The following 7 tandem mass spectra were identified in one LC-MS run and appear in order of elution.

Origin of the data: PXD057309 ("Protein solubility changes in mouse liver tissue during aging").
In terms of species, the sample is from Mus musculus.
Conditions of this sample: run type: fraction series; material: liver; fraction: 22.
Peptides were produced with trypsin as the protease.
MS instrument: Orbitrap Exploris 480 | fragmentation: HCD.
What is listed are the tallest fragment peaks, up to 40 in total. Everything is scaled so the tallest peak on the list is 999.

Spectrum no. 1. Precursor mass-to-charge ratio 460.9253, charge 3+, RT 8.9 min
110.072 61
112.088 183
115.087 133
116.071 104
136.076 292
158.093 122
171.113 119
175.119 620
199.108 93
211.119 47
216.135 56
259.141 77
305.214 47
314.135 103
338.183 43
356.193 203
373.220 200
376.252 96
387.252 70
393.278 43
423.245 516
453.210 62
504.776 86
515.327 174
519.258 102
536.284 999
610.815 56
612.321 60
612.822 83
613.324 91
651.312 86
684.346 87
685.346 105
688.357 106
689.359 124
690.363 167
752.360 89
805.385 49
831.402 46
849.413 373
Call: (tmtpro)-ARPTDYPTR 0.99
Marked peaks:
y4	536.284
y1	175.119
b5²⁺	423.245
y7	849.413
imm. Y	136.076
y3-NH3	356.193
y3	373.220
imm. R-NH3	112.088
b2-NH3	515.327
y1-NH3	158.093
PT-CO internal	171.113
PTD internal	314.135
y4-NH3	519.258
b1	376.252
PT internal	199.108
y6	752.360
b6²⁺	504.776
y5	651.312
y2-NH3	259.141
cleaved tag	305.214
y7-H2O	831.402

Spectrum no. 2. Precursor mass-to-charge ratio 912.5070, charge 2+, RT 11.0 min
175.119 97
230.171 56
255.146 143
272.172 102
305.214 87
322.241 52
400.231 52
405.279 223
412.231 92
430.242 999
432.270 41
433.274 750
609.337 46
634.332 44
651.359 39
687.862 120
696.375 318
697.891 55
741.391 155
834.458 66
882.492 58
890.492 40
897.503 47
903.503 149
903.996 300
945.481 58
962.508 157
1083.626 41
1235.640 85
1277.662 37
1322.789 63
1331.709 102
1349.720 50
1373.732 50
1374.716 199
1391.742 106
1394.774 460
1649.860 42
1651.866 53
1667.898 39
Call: (tmtpro)-QPPTAAGRPVDASPR 0.90
Marked peaks:
y4	430.242
b1	433.274
b11	1394.774
y14²⁺	696.375
precursor-NH3²⁺	903.996
a1	405.279
y14-NH3	1374.716
y7	741.391
precursor-H2O²⁺	903.503
y2-NH3	255.146
y14-NH3²⁺	687.862
y14	1391.742
y2	272.172
y1	175.119
y4-H2O	412.231
cleaved tag	305.214
b11²⁺	697.891
y14-H2O	1373.732
b8	1083.626
y13-NH3	1277.662

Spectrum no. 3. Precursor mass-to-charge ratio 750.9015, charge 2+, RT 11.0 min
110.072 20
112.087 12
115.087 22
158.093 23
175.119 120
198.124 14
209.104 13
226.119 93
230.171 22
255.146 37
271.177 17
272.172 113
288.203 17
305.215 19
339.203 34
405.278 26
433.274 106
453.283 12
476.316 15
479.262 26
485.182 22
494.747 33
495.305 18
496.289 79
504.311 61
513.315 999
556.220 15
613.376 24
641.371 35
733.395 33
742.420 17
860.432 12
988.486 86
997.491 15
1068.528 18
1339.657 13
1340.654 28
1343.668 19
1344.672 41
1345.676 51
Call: (tmtpro)-QAHTMDPQLR 0.99
Marked peaks:
y4	513.315
y1	175.119
b1	433.274
PQ internal	226.119
b6	988.486
y4-NH3	496.289
b2	504.311
b3	641.371
PQL internal	339.203
b6²⁺	494.747
a1	405.278
a3	613.376
y1-NH3	158.093
HTMD internal	485.182
imm. H	110.072
cleaved tag	305.215
y4-H2O	495.305
y9	1068.528
y2	288.203
b4	742.420
y2-NH3	271.177
a2	476.316
y8	997.491
PQ-CO internal	198.124
AH internal	209.104
imm. R-NH3	112.087
y7	860.432

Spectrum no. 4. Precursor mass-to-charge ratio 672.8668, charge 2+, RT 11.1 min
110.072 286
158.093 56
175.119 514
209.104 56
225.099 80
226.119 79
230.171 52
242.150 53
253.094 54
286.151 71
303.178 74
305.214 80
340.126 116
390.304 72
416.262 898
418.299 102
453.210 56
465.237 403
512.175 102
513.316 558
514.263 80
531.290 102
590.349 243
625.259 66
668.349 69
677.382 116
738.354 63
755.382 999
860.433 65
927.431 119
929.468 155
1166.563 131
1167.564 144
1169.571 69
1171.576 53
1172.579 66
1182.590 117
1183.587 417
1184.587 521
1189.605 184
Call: (tmtpro)-LGDSHDLQR 0.99
Marked peaks:
y6	755.382
y3	416.262
y1	175.119
b6²⁺	465.237
imm. H	110.072
b3	590.349
b6	929.468
y8	927.431
DSH internal	340.126
b4	677.382
y4	531.290
b1	418.299
SH internal	225.099
cleaved tag	305.214
y4-NH3	514.263
y2	303.178
a1	390.304
y2-NH3	286.151
y5	668.349
y6-NH3	738.354
y1-NH3	158.093
SHDL internal	453.210
HD internal	253.094
LQ internal	242.150

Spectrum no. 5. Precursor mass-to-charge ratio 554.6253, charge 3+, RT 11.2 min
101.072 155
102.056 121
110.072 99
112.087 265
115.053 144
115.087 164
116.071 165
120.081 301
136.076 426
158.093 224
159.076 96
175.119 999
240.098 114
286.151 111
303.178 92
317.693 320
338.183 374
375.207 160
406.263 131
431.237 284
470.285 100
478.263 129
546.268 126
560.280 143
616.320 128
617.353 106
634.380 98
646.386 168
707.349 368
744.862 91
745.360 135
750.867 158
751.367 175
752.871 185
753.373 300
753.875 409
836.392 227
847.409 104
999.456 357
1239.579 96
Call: (tmtpro)-TTRYEFEQQR 0.99
Marked peaks:
y1	175.119
imm. Y	136.076
y5	707.349
y7	999.456
imm. F	120.081
y3	431.237
imm. R-NH3	112.087
y6	836.392
y1-NH3	158.093
b3-NH3	646.386
imm. Q	101.072
y4	560.280
b1	406.263
b5²⁺	478.263
b7²⁺	616.320
imm. E	102.056
y2-NH3	286.151
y9-NH3	1239.579
y2	303.178

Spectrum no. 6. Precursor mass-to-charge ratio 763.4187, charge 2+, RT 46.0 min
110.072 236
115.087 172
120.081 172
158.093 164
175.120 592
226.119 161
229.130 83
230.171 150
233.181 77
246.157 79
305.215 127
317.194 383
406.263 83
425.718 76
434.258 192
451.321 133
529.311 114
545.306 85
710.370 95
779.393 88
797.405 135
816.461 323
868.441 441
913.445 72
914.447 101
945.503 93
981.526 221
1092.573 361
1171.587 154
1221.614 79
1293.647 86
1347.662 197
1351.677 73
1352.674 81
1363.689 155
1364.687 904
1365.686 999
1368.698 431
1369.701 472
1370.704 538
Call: (tmtpro)-EFESAIVEAAR 0.99
Marked peaks:
y1	175.120
b5	868.441
y3	317.194
y10	1092.573
y8	816.461
b6	981.526
b1	434.258
imm. F	120.081
y1-NH3	158.093
b4	797.405
cleaved tag	305.215
b3	710.370
y9	945.503
b4-H2O	779.393
y5	545.306
a1	406.263
y2-NH3	229.130
y2	246.157

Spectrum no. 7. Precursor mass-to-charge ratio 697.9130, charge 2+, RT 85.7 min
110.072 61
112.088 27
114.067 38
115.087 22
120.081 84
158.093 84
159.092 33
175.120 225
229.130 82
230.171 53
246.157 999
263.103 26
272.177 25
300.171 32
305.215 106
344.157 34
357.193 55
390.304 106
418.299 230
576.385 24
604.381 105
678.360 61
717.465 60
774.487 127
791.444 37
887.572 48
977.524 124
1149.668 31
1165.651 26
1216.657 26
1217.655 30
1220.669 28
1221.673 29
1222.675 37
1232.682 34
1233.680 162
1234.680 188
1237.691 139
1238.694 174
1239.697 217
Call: (tmtpro)-IWLGLFDAR 0.99
Marked peaks:
y2	246.157
b1	418.299
y1	175.120
b4	774.487
y8	977.524
cleaved tag	305.215
a1	390.304
b2	604.381
imm. F	120.081
y1-NH3	158.093
y2-NH3	229.130
y6	678.360
b3	717.465
WLG internal	357.193
b5	887.572
y7	791.444
y3-NH3	344.157
imm. W	159.092
WL internal	300.171
b7	1149.668
imm. R-NH3	112.088
FD internal	263.103
WL-CO internal	272.177
a2	576.385